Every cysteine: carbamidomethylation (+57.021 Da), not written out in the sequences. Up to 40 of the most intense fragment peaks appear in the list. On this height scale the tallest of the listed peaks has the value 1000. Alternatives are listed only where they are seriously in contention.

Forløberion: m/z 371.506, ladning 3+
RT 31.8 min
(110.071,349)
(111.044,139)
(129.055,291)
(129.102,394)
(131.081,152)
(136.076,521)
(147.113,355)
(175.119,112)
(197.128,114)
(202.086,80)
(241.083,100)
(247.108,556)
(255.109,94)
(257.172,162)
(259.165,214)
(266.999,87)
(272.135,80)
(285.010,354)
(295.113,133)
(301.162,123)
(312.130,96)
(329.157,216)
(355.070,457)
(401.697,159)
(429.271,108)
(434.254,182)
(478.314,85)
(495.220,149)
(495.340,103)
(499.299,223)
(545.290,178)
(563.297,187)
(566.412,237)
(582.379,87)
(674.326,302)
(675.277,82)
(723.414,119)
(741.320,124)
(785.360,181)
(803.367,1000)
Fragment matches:
y(1)	147.11
y(3)	434.25
y(4)	563.30
y(1)-H2O	129.10
y(4)-H2O	545.29
y(5)-H2O	674.33
y(6)-NH3	803.37
y(6)-H2O 2+	401.70
immonium Y	136.08
Sequences that fit:
1) EYQEEMRK - 90%
Elemental formula: C46H73N13O17S | Theoretical neutral mass: 1111.4968 Da | Intensity explained: 38% | Bonds covered: 3 of 7 | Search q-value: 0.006 | Observed mass: 1111.496 Da | Order not fixed by the main ion series: E1-E4, M6-R7

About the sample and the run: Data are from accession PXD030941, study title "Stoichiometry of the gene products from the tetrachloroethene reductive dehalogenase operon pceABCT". Enzymatic digestion was performed using trypsin. Instrument used: Orbitrap Exploris 480.